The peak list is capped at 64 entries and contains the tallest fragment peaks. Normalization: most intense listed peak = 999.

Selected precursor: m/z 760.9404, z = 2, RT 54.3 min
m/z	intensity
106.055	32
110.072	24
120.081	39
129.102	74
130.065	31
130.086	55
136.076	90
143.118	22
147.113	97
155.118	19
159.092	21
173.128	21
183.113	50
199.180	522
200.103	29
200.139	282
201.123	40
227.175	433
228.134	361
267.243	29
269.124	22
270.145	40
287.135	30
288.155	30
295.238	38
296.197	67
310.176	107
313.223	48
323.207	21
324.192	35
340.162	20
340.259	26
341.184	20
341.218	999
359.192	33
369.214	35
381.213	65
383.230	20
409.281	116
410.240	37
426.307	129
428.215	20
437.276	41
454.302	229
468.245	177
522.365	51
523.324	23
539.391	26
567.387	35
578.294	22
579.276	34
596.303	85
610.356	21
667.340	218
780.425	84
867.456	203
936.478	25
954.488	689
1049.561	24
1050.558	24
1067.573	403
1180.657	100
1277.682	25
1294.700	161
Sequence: ILNLLSSIAQSAYK (99%)
Explained intensity: 90%
Taxon: Acetivibrio thermocellus
Precursor neutral mass: 1519.866 Da
Assignments:
129.10 → y1-H2O
130.09 → y1-NH3
136.08 → imm Y
147.11 → y1
173.13 → int. LS-CO
183.11 → int. LS-H2O
199.18 → a2
200.10 → int. AQ
200.14 → int. LN-CO
201.12 → int. LS
227.18 → b2
228.13 → int. LN
269.12 → int. AQS-H2O
270.15 → int. LSS-H2O
287.14 → int. AQS
288.16 → int. LSS
310.18 → y2
313.22 → a3
323.21 → b3-H2O
324.19 → b3-NH3
341.22 → b3
359.19 → int. SSIA
381.21 → y3
426.31 → a4
437.28 → b4-NH3
454.30 → b4
468.25 → y4
539.39 → a5
567.39 → b5
578.29 → y5-H2O
579.28 → y5-NH3
596.30 → y5
667.34 → y6
780.43 → y7
867.46 → y8
936.48 → y9-H2O
954.49 → y9
1049.56 → y10-H2O
1050.56 → y10-H2O M+1
1067.57 → y10
1180.66 → y11
1277.68 → y12-NH3
1294.70 → y12

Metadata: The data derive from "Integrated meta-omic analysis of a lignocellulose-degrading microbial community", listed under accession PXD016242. Recorded for this sample: organism: SEM1b microbial consortium (Ruminiclostridium thermocellum, Coprothermobacter proteolyticus, Methanothermobacter thermautotrophicus and others); material: cells from culture; medium: spruce cellulose medium; time: 23 h. Peptides were produced with trypsin as the protease. Fragmentation: HCD; instrument: Q Exactive.